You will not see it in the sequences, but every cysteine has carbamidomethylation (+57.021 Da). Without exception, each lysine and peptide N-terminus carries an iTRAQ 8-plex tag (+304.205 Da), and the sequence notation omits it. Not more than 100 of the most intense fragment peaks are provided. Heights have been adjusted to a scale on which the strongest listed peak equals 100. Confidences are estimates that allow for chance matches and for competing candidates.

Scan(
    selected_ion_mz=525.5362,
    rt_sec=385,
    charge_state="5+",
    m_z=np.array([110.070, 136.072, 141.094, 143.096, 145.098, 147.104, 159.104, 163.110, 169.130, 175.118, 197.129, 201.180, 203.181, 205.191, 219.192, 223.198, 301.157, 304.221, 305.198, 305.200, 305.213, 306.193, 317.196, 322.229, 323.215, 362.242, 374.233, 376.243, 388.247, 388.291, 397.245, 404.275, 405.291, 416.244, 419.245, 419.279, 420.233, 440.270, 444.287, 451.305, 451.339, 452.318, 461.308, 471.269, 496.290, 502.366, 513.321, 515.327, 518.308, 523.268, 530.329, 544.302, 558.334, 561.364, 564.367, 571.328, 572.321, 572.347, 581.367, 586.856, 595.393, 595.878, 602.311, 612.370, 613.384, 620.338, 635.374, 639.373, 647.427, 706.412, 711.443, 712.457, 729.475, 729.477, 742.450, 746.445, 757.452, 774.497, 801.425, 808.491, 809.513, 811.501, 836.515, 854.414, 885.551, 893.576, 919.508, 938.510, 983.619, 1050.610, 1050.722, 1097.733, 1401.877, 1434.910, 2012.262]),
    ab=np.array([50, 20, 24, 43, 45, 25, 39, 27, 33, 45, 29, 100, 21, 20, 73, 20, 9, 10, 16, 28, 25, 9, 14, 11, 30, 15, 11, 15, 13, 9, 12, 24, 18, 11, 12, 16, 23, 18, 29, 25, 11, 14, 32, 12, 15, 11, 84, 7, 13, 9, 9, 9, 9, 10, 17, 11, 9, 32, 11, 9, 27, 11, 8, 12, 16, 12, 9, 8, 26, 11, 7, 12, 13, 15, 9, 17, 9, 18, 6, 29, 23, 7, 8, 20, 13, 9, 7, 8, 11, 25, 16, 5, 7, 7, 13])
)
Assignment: RQPAKPPKPVVPVAAR
Match confidence: very high
PTMs: only the fixed ones
Chemical formula: C99[13C]21H207N34[15N]3O27
Calculated monoisotopic mass: 2622.6578 Da
Intensity explained: 20%
Backbone bonds with an ion: 9 of 15
Observed mass: 2622.645 Da
Peak identities: 175.118 [y1] | 305.213 [cleaved tag] | 317.196 [y3] | 461.308 [b1] | 496.290 [y5-NH3] | 513.321 [y5] | 561.364 [a2] | 572.347 [b2-NH3] | 586.856 [b5-NH3++] | 595.393 [b5++] | 612.370 [y6] | 711.443 [y7] | 757.452 [b4] | 808.491 [y8] | 1434.910 [y11] | 2012.262 [b10]

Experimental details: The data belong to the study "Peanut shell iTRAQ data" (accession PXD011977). The sample comes from Arachis hypogaea. Conditions of this sample: run type: fraction series; material: shell; extract: high-pH reversed-phase peptide fraction; itraq channels: mixed treatment conditions. Proteins were cut into peptides with trypsin. For these measurements the instrument was TripleTOF 5600.